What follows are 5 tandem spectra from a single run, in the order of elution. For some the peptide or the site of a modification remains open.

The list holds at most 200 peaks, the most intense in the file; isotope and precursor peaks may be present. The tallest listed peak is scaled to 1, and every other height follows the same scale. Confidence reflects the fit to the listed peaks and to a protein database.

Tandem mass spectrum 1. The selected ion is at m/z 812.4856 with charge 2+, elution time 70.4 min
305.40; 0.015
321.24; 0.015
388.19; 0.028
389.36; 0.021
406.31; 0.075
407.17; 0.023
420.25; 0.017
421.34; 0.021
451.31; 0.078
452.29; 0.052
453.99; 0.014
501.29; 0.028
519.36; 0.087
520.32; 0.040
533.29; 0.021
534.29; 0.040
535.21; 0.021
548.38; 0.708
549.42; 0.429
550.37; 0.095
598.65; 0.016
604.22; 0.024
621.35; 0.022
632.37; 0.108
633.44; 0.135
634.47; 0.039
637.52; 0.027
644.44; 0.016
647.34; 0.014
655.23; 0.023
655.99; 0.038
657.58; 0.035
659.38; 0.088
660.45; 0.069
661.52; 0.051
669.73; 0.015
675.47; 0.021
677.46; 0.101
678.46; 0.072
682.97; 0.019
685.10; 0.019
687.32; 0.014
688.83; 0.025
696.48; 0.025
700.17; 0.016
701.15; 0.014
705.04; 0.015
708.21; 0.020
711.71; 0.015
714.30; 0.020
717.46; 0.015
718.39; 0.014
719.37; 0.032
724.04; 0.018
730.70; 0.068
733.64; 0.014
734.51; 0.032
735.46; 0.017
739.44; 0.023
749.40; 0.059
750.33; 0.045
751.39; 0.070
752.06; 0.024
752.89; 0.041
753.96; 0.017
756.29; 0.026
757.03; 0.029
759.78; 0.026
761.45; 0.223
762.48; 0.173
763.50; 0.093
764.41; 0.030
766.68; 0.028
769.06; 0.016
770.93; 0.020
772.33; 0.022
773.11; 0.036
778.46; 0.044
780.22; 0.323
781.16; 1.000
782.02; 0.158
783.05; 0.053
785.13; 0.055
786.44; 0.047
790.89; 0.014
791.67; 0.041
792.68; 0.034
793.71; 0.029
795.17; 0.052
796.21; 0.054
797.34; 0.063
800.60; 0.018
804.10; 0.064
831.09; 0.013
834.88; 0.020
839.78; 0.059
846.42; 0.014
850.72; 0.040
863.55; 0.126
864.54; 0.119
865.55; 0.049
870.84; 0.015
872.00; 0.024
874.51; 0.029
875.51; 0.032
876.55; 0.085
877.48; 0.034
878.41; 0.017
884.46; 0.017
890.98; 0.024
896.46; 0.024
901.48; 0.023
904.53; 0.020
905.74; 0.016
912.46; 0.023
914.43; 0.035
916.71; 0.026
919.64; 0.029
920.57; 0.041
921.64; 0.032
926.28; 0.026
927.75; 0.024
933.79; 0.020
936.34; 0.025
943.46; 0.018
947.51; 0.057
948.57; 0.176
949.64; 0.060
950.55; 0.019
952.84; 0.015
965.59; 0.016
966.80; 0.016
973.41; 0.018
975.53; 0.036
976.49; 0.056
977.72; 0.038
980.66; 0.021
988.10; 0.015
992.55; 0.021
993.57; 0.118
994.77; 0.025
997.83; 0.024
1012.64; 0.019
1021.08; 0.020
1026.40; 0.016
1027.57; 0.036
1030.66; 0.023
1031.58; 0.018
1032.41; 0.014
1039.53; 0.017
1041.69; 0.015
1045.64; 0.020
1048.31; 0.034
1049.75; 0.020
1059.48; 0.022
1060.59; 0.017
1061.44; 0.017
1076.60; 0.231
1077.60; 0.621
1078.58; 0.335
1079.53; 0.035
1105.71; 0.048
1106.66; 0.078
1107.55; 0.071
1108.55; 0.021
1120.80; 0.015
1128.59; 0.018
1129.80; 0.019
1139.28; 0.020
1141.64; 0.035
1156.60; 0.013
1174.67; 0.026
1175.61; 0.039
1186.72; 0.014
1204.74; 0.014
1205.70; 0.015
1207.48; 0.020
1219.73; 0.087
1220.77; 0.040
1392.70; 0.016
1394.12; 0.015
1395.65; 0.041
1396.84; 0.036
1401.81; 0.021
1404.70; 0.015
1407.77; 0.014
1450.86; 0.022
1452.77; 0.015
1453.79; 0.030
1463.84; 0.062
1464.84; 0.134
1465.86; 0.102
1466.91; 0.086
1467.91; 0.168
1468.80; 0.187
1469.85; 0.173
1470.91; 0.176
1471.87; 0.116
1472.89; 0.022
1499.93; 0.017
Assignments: 451.31 [y1 +K(tmtpro)], 548.38 [y2 +P], 677.46 [y3 +E], 863.55 [y4 +W], 992.55 [y5 +E], 1105.71 [y6 +L], 406.31 [b1 +(tmtpro)-T], 519.36 [b2 +I], 632.37 [b3 +L], 761.45 [b4 +E], 947.51 [b5 +W], 1076.60 [b6 +E], 659.38 [y3-H2O], 975.53 [y5-NH3], 501.29 [b2-H2O], 407.17 [b1 isotope], 520.32 [b2 isotope]
Possible sequences:
1. (tmtpro)-TILEWEPK(tmtpro) - 99%

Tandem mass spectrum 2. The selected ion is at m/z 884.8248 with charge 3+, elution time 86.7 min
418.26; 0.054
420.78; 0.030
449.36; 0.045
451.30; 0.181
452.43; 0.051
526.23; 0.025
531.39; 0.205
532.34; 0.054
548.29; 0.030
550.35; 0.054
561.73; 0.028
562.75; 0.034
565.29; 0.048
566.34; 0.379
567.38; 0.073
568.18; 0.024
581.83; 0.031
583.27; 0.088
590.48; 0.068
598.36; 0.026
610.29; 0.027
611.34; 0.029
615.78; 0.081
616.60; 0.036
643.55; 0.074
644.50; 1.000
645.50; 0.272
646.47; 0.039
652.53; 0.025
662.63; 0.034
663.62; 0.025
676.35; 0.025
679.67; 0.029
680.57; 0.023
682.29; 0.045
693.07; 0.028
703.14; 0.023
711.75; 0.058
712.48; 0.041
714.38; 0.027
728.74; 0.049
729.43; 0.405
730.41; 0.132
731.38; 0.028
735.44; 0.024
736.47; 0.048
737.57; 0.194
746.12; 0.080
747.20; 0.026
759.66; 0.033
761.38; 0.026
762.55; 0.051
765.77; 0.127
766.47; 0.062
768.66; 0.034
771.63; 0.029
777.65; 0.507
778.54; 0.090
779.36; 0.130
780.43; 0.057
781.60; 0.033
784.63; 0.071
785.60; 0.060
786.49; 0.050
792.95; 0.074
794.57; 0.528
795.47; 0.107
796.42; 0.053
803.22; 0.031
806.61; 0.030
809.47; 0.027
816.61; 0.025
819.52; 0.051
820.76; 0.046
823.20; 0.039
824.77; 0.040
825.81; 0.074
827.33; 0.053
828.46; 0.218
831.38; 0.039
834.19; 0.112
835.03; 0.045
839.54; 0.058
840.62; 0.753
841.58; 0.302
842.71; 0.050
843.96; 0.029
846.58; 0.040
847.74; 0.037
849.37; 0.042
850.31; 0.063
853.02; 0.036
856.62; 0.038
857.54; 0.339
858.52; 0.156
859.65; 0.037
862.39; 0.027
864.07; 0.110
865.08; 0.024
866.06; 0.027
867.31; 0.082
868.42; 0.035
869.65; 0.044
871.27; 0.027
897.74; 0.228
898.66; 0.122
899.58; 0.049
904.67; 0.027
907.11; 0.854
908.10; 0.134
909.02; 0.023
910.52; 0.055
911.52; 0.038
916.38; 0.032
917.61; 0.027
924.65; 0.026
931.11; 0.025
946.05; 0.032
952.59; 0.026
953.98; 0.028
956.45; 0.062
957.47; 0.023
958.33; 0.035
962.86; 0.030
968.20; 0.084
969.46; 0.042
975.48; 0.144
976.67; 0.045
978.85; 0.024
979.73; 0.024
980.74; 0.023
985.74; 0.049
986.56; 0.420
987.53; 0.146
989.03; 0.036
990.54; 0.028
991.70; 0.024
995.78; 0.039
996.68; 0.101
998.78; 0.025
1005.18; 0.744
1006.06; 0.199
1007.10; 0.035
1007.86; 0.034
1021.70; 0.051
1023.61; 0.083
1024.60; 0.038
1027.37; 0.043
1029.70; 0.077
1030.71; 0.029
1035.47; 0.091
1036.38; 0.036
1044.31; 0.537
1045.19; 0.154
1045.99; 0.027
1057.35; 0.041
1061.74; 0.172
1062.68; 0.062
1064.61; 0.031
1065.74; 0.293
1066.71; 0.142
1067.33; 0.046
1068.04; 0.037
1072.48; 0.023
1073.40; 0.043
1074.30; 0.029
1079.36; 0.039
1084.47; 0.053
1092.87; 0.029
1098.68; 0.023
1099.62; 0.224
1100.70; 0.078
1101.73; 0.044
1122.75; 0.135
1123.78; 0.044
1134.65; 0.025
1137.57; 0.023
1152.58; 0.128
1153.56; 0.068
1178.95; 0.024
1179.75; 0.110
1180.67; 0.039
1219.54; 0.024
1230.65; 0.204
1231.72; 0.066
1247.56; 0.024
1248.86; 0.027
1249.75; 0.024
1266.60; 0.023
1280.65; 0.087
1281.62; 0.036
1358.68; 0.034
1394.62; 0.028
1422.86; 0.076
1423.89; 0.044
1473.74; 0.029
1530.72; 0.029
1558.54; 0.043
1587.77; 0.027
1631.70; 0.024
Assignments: 451.30 [y1 +K(tmtpro)], 566.34 [y2 +D], 729.43 [y3 +Y], 857.54 [y4 +Q], 986.56 [y5 +E], 1099.62 [y6 +L], 1230.65 [y7 +M], 615.78 [y7 2+], 1358.68 [y8 +Q], 1473.74 [y9 +N(deam)], 737.57 [y9 2+], 765.77 [y10 2+ +G], 1587.77 [y11 +G], 794.57 [y11 2+], 907.11 [y14 2+ +GPA], 1005.18 [y16 2+ +PV], 1061.74 [y17 2+ +L], 418.26 [b1 +(tmtpro)-L], 531.39 [b2 +I], 644.50 [b3 +L], 840.62 [b5 +PV], 1065.74 [b8 +GPA], 1122.75 [b9 +G], 1179.75 [b10 +G], 1422.86 [b12 +N(deam)Q], 777.65 [b13 2+ +M], 834.19 [b14 2+ +L], 1044.31 [b17 2+ +EQY], 452.43 [y1 isotope], 532.34 [b2 isotope], 567.38 [y2 isotope], 645.50 [b3 isotope], 730.41 [y3 isotope], 841.58 [b5 isotope], 858.52 [y4 isotope], 987.53 [y5 isotope], 1066.71 [b8 isotope], 1100.70 [y6 isotope], 1123.78 [b9 isotope], 1180.67 [b10 isotope], 1231.72 [y7 isotope], 1423.89 [b12 isotope]
Possible sequences:
1. (tmtpro)-LILPVGPAGGN(deam)QMLEQYDK(tmtpro) - 65%
2. (tmtpro)-LILPVGPAGGNQ(deam)MLEQYDK(tmtpro) - 35%
Same sequence; the site is what is uncertain.

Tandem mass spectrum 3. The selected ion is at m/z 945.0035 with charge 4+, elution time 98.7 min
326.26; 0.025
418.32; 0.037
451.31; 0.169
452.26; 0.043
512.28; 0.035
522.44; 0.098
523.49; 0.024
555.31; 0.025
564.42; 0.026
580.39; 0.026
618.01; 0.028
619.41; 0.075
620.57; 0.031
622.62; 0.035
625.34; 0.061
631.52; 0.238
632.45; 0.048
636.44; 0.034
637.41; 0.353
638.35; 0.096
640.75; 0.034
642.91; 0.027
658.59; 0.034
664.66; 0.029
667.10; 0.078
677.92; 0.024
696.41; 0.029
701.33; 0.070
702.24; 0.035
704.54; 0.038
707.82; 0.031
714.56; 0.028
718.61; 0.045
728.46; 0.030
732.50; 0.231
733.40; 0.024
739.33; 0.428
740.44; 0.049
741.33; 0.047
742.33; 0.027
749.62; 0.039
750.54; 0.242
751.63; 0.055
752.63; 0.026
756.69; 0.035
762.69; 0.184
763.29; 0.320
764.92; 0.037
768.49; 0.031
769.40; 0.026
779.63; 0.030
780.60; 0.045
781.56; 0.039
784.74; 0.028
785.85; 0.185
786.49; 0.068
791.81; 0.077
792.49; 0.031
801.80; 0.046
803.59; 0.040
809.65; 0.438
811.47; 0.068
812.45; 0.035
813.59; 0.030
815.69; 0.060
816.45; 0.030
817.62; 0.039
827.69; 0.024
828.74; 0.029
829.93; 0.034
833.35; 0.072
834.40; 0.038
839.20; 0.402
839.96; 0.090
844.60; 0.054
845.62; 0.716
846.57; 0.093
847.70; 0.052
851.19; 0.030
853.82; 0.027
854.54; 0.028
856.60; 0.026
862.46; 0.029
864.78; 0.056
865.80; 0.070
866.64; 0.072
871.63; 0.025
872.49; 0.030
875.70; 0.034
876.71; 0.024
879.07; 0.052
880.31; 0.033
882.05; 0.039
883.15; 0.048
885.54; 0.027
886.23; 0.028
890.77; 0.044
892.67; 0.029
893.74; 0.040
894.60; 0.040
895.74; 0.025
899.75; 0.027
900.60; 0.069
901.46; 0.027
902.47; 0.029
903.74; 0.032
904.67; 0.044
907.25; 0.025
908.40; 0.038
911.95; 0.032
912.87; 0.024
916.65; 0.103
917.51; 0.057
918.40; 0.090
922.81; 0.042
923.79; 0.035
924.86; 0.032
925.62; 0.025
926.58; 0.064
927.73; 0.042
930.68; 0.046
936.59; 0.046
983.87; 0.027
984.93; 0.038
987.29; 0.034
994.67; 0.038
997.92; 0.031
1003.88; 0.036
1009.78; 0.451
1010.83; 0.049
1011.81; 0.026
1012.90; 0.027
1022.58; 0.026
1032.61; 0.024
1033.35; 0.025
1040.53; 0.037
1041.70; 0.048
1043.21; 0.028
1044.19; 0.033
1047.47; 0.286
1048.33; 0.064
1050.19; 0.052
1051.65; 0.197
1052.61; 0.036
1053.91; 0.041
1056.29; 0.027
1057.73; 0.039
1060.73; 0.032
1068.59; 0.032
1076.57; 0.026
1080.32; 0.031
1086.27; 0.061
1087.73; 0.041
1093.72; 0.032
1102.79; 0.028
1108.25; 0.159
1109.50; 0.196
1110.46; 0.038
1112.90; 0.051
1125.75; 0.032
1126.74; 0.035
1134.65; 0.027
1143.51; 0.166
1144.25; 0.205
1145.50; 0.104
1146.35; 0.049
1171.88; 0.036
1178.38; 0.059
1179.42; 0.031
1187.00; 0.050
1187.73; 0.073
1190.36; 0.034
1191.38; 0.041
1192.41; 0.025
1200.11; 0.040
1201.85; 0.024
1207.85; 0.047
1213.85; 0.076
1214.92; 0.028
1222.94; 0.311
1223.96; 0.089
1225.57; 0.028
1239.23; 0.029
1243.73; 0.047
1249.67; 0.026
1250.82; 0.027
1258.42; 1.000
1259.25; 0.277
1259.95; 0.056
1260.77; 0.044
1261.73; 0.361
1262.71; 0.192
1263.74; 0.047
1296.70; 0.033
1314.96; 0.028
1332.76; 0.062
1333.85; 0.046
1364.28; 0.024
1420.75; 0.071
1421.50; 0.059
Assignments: 451.31 [y1 +K(tmtpro)], 522.44 [y2 +A], 637.41 [y3 +D], 750.54 [y4 +I], 936.59 [y5 +W], 1261.73 [y8 +PDL], 631.52 [y8 2+], 1332.76 [y9 +A], 1051.65 [b17 2+], 1108.25 [b18 2+ +L], 1143.51 [b19 2+ +A], 1222.94 [b21 2+ +SA], 1258.42 [b22 2+ +A], 732.50 [y4-H2O], 452.26 [y1 isotope], 523.49 [y2 isotope], 638.35 [y3 isotope], 733.40 [y4-H2O isotope], 751.63 [y4 isotope], 1262.71 [y8 isotope], 1333.85 [y9 isotope]
Possible sequences:
1. (tmtpro)-GTFVPDILHGNFQEGGQLASAAPDLWIDAK(tmtpro) with an M+1 precursor - 80%

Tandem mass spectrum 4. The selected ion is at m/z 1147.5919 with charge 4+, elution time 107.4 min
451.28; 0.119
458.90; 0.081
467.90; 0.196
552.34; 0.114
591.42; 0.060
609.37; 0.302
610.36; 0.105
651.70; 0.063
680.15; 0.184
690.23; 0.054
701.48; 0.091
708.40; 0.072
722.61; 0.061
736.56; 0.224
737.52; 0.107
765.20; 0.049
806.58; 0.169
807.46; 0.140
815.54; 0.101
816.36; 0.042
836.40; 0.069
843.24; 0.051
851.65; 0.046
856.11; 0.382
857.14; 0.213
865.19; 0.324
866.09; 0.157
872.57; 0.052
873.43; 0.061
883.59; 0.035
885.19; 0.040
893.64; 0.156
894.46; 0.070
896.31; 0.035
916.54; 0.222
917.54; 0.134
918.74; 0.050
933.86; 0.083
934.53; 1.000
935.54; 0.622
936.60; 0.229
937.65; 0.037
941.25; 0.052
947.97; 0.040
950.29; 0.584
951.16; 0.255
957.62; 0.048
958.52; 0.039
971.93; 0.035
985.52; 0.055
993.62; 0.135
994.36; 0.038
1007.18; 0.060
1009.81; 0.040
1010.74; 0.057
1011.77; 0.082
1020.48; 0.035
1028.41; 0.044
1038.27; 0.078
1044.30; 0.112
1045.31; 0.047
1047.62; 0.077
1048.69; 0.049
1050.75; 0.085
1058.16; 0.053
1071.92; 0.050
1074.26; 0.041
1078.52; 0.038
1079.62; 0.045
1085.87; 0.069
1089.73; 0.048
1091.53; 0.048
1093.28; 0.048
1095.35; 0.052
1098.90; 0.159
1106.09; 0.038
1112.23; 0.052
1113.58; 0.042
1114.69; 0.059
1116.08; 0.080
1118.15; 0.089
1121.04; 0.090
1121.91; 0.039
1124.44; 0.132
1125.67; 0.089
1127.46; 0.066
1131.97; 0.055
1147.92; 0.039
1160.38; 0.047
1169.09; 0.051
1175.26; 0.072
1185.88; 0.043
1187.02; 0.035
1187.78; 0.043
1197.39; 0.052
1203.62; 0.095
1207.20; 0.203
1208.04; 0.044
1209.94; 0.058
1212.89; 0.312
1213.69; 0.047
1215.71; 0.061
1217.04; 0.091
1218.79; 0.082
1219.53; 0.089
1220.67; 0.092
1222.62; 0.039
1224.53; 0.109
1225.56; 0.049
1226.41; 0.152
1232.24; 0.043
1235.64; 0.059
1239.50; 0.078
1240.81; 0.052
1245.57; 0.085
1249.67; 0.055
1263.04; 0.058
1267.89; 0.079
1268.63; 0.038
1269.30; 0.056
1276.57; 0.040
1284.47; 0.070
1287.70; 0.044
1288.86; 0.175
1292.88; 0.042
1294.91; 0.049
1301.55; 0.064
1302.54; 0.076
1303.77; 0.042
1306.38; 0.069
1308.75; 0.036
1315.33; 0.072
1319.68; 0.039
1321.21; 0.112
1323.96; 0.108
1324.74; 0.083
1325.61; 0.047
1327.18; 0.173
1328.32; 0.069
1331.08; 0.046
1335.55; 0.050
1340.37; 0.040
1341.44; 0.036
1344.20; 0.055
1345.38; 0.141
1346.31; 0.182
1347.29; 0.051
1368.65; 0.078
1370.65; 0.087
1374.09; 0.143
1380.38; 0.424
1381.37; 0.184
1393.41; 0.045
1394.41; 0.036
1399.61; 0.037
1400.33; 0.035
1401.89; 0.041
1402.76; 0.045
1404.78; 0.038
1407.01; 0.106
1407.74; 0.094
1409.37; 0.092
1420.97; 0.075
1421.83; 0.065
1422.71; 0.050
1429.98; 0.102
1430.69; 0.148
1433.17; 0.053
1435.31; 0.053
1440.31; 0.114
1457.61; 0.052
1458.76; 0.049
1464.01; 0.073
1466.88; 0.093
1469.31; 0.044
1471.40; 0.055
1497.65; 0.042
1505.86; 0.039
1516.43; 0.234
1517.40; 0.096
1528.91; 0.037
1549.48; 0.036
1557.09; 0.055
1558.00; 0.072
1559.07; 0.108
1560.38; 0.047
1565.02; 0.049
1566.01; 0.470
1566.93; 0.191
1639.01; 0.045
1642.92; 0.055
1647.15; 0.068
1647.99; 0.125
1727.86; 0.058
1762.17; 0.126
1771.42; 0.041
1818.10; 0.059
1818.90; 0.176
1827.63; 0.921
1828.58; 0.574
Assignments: 451.28 [y1 +K(tmtpro)], 552.34 [y2 +T], 609.37 [y3 +G], 708.40 [y4 +V], 934.53 [y6 +PE], 467.90 [y6 2+], 1047.62 [y7 +L], 1429.98 [y24 2+], 856.11 [b4], 1302.54 [b8], 680.15 [b9 2+ +G], 865.19 [b13 2+], 950.29 [b15 2+ +GI], 1124.44 [b18 2+ +SNF], 1288.86 [b21 2+ +AQE], 1323.96 [b22 2+ +A], 1380.38 [b23 2+ +L], 1409.37 [b24 2+ +G], 1466.88 [b25 2+ +D], 1516.43 [b26 2+ +V], 1566.01 [b27 2+ +V], 1827.63 [y14 or b31 2+], 610.36 [y3 isotope], 857.14 [b4 isotope], 935.54 [y6 isotope], 1048.69 [y7 isotope]
Possible sequences:
1. (tmtpro)-HEWVTTEN(deam)GIGTVGISNFAQEALGDVVYC(cam)SLPEVGTK(tmtpro) - 50%
2. (tmtpro)-HEWVTTENGIGTVGISN(deam)FAQEALGDVVYC(cam)SLPEVGTK(tmtpro) - 25%
3. (tmtpro)-HEWVTTENGIGTVGISNFAQEALGDVVYC(cam)SLPEVGTK(tmtpro) with an M+1 precursor - 10%

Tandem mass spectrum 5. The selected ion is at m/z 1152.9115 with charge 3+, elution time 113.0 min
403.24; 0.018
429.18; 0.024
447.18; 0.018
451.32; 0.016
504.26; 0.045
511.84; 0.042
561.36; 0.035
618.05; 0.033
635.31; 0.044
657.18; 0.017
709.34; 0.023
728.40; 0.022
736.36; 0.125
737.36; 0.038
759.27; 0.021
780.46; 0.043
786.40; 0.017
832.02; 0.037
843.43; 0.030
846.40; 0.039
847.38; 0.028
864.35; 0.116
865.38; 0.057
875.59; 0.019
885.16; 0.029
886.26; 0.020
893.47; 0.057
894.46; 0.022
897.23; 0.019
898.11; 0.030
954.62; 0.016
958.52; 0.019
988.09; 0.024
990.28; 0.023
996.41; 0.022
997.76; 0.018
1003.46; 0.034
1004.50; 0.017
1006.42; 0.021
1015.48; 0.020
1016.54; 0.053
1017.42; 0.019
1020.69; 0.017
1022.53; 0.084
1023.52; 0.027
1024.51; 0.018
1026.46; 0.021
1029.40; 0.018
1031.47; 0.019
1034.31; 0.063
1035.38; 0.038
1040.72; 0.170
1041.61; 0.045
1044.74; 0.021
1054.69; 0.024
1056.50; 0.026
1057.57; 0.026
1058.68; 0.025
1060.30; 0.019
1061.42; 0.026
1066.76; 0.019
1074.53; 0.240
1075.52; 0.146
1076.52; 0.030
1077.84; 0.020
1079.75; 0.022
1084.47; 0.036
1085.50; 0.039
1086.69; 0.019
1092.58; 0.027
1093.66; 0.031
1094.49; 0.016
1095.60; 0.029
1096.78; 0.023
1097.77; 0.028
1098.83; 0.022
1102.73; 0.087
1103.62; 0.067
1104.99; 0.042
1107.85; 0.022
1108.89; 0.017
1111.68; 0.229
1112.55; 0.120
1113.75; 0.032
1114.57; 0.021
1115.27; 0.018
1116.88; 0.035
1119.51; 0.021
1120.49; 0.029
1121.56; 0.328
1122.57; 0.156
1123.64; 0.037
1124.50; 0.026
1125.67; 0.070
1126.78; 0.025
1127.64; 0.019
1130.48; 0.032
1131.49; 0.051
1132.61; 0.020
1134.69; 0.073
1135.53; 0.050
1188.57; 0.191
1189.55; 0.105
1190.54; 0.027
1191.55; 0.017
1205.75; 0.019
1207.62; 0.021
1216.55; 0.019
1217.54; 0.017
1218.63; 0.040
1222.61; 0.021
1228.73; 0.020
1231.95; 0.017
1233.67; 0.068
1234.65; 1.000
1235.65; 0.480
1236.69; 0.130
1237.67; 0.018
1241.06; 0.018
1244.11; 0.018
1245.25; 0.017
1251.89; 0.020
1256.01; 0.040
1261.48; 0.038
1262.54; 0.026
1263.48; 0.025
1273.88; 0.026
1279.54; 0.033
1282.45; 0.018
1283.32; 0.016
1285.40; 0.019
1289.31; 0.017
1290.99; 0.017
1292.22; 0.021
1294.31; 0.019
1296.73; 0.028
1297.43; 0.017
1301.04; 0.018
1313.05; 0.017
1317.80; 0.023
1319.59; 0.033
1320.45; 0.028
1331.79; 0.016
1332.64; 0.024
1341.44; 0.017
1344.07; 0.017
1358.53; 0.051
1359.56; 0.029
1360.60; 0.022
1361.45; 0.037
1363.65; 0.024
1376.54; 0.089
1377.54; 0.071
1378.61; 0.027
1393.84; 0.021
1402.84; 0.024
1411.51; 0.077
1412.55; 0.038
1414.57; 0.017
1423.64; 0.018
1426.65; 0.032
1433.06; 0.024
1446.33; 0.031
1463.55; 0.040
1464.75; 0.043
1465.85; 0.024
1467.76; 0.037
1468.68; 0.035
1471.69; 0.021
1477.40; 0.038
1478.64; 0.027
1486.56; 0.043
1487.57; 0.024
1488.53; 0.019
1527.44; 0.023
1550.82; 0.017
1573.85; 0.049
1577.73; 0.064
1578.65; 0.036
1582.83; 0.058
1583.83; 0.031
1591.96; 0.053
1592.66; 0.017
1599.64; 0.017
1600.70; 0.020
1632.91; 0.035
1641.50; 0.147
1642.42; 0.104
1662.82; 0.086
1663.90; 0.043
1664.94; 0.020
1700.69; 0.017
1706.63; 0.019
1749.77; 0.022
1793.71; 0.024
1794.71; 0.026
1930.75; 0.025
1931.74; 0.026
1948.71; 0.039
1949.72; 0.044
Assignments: 504.26 [y4], 635.31 [y5 +M], 736.36 [y6 +T], 864.35 [y7 +Q], 1074.53 [y9 +PI], 1188.57 [y10 +N], 1319.59 [y11 +M], 1376.54 [y12 +G], 1577.73 [y14 +NS], 1793.71 [y16 +SE], 1111.68 [y20 2+], 709.34 [b4], 893.47 [b6 +AL], 1022.53 [b7 +E], 1121.56 [b8 +V], 1234.65 [b9 +I], 1662.82 [b13], 1040.72 [b17 2+], 1641.50 [b28 2+], 846.40 [y7-H2O], 1056.50 [y9-H2O], 1102.73 [y20-H2O 2+], 737.36 [y6 isotope], 865.38 [y7 isotope], 894.46 [b6 isotope], 1023.52 [b7 isotope], 1075.52 [y9 isotope], 1122.57 [b8 isotope], 1189.55 [y10 isotope], 1235.65 [b9 isotope], 1320.45 [y11 isotope], 1377.54 [y12 isotope], 1578.65 [y14 isotope], 1663.90 [b13 isotope], 1794.71 [y16 isotope]
Possible sequences:
1. (tmtpro)-AFADALEVIPM(ox)ALSENSGMNPIQTMTEVR with an M+1 precursor - 80%

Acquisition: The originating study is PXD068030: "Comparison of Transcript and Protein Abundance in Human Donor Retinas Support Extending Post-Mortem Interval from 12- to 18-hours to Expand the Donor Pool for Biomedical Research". Taxonomy: Homo sapiens. The study tested whether extending the post-mortem interval from 12 to 18 hours changes transcript and protein abundance in human donor retinas. Paired eyes from 7 donors were used: the right eye retina was preserved at 12 hours and the left eye at 18 hours. Proteins were measured by TMTpro 16-plex quantitative proteomics, with all samples in one multiplex split into high-pH fractions. Sample conditions: material: retina (macular punch inferior to fovea); mixed in multiplex: post-mortem interval 12 h and 18 h, 7 donors; fraction: high pH fraction 30% acetonitrile. Protein digestion was performed with trypsin. MS instrument: Orbitrap Eclipse | fragmentation: CID. Fragment m/z values are accurate only to about 0.5.